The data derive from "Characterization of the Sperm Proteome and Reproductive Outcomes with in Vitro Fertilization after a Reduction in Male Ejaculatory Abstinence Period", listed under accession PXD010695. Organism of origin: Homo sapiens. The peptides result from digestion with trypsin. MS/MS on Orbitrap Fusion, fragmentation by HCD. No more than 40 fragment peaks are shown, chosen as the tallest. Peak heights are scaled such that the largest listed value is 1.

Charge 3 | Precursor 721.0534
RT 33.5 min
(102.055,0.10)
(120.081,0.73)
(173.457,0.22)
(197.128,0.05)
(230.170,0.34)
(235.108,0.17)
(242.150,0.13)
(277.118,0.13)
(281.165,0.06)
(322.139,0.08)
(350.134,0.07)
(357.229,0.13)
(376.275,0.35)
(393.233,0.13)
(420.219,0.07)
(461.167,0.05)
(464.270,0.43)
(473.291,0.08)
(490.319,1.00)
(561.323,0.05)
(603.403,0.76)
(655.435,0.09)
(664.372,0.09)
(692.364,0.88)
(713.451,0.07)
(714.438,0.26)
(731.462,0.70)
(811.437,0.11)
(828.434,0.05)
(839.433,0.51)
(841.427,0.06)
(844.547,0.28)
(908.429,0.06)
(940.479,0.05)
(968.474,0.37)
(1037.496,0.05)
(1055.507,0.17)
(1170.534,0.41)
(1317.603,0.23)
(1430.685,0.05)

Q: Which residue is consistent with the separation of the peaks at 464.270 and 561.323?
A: Observed difference: 97.053. Matching residue: proline (P). Residue mass: 97.053.

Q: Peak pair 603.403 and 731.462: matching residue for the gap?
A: Difference 128.059, in line with glutamine (Q) (residue mass 128.059).

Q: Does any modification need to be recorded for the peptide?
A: Yes. Reportable: a TMT 6/10/11-plex tag on the N-terminus, deamidation on N8 and a TMT 6/10/11-plex tag on K14.

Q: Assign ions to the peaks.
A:
y2: 490.319
b4: 692.364
y3: 603.403
immonium F: 120.081
y4: 731.462
b5: 839.433
b2: 464.270
b8: 1170.534
b6: 968.474
y1: 376.275
intact tag: 230.170
y5: 844.547
y4-NH3: 714.438
b9: 1317.603
b7: 1055.507
internal-FE: 277.118
b1: 393.233
internal-IQ: 242.150
a5: 811.437
immonium E: 102.055
a4: 664.372
y2-NH3: 473.291
y4-H2O: 713.451
internal-SN[Deamidated]F: 350.134
b7-H2O: 1037.496
a6: 940.479
b10: 1430.685
b3: 561.323

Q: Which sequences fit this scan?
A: [TMT6plex]-YAPMFESN[Deamidated]FIQINK[TMT6plex] (99%)

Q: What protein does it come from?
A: Golgi-associated RAB2 interactor protein 3 (GARIN3, Q8TC56), residues 43 to 56.

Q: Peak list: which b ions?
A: b1, b2, b3, b4, b5, b6, b7, b8, b9 and b10.

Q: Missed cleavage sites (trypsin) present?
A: No, none.

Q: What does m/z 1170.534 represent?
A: The ion at m/z 1170.534 is b8, corresponding to the first 8 residues (YAPMFESN), charge 1+.